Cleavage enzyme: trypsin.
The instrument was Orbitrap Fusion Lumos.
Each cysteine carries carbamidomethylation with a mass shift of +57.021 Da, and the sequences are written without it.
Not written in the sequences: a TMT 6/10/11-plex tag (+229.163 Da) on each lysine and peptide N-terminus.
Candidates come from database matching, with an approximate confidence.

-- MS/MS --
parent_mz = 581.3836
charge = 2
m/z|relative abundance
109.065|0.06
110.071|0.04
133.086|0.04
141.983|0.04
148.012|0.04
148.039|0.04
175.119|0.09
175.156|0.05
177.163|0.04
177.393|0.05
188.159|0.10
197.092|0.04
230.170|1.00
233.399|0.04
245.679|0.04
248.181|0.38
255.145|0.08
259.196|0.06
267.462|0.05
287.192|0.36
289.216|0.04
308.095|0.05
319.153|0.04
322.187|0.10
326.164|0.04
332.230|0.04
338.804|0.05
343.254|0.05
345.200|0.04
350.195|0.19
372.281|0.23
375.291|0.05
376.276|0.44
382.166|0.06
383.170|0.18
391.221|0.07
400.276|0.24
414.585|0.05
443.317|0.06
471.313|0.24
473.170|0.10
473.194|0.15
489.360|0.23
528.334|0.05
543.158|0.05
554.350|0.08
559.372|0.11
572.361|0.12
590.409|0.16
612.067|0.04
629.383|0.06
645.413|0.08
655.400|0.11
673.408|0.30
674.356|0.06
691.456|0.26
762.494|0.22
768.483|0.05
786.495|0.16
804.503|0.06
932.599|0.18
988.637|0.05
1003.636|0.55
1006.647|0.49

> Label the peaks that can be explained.
intact tag at 230.170 | a(1) at 259.196 | b(1) at 287.192 | a(2) at 372.281 | y(1) at 376.276 | b(2) at 400.276 | a(3) at 443.317 | b(3) at 471.313 | y(2) at 489.360 | b(4)-H2O at 554.350 | b(4) at 572.361 | y(3) at 590.409 | a(5) at 645.413 | b(5)-H2O at 655.400 | b(5) at 673.408 | y(4) at 691.456 | y(5) at 762.494 | b(6)-H2O at 768.483 | b(6) at 786.495

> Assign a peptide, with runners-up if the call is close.
GLATTIK (high, 99%)

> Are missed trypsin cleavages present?
No.

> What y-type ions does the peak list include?
y1, y2, y3, y4 and y5.

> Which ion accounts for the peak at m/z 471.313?
m/z 471.313 is identified as b(3), representing the first 3 residues (GLA), charge 1+.